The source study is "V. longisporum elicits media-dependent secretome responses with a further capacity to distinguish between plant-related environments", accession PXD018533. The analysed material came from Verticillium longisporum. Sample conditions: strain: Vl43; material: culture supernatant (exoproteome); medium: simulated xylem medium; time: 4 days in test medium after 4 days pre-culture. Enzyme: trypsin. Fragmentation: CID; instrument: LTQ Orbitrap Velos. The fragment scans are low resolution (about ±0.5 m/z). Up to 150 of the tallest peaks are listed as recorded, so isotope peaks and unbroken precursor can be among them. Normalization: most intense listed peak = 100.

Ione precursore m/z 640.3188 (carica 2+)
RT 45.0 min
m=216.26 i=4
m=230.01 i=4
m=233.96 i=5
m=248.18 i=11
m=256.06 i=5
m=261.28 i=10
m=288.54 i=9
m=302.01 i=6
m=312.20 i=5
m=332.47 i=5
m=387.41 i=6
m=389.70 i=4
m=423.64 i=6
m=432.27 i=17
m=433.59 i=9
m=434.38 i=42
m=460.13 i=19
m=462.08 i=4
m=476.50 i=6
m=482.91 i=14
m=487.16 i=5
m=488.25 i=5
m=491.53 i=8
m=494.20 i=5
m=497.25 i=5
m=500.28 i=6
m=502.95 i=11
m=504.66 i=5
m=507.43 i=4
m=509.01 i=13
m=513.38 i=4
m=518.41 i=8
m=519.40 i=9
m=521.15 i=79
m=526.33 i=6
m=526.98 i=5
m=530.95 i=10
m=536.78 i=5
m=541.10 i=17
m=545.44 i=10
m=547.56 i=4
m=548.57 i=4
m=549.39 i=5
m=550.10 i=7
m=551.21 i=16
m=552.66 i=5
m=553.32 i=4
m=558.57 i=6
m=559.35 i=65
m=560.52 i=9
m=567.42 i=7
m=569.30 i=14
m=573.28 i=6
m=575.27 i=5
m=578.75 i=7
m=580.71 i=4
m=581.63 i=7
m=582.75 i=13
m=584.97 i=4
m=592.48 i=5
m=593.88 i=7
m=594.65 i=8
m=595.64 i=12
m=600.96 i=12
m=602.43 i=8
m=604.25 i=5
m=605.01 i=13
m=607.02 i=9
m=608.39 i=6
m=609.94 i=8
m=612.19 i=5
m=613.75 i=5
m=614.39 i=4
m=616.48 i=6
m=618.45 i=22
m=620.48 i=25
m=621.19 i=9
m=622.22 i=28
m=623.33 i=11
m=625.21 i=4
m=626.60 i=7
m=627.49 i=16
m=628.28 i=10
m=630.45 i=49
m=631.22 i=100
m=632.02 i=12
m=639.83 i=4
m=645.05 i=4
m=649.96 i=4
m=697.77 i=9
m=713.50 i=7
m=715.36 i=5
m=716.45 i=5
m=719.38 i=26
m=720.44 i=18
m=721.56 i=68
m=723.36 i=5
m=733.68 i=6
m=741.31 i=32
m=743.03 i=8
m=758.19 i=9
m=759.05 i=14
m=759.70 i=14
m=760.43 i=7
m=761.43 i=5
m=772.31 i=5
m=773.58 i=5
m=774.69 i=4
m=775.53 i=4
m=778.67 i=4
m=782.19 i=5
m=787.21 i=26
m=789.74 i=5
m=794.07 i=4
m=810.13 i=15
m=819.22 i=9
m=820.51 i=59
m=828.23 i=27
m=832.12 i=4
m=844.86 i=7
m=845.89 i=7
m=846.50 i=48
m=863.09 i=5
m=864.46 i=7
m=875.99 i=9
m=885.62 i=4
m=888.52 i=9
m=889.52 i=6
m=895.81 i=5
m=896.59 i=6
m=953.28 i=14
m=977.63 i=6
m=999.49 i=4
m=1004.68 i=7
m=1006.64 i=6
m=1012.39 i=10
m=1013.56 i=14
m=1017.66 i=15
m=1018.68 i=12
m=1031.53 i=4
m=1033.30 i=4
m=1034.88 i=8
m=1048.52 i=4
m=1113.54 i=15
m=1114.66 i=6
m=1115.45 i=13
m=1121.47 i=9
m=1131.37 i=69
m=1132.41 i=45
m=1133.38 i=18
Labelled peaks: p-18^2 631.22, y4 521.15, y6 721.56, b5 559.35, y7 820.51, b8 846.50, y3 434.38, y5 620.48, b4 460.13, a4 432.27, y10^2 605.01, y2 248.18, b5+i 560.52, y9 1121.47, y5-18 602.43, y8 1006.64
First choice: ASDWVTVSWTK
Match confidence: 99%
Modifications: none; Elemental formula: C59H86N14O18; Calculated mass: 1278.6245 Da; Backbone bonds with an ion: 9 of 10; Protein: Pectate lyase A like protein (HYQ45_012748, A0A8I3ALN1); Species: Verticillium longisporum; Neutral mass: 1278.623 Da; Order not shown by the fragments: T10-K11